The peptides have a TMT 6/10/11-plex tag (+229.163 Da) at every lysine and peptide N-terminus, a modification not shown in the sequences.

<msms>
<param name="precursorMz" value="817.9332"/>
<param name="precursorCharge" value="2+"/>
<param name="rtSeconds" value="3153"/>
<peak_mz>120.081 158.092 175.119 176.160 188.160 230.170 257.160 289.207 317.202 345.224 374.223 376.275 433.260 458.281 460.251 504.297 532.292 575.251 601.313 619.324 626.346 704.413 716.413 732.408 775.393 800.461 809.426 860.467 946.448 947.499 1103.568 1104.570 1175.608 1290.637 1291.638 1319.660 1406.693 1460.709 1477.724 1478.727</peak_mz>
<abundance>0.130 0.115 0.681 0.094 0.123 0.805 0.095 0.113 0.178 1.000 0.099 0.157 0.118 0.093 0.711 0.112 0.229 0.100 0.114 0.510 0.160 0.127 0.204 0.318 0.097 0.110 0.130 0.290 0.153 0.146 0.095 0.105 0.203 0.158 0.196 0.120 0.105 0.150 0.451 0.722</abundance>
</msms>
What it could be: {"SGSASLQSLDDAVR": "near certain"}
Chemical formula: C64[13C]4H116N19[15N]O26
Calculated monoisotopic mass: 1633.8474 Da
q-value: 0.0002
Observed mass: 1633.852 Da
Stretches of unproven order: S3-A4, L9-D10, A12-V13
Ion assignments:
y1	175.119
y3	345.224
y4	460.251
y7	775.393
y10	1103.568
b1	317.202
b2	374.223
b4	532.292
b5	619.324
b6	732.408
b7	860.467
b8	947.499
b10	1175.608
b11	1290.637
y1-NH3	158.092
y2-NH3	257.160
b5-H2O	601.313
a1	289.207
a3	433.260
a4	504.297
a6	704.413
tag ion	230.170
y10 isotope	1104.570
b11 isotope	1291.638

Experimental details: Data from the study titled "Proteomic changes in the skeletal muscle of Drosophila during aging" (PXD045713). The biological material was derived from Drosophila melanogaster. Peptides were produced with trypsin as the protease. Instrument used: Orbitrap Fusion. Fragmentation used: HCD.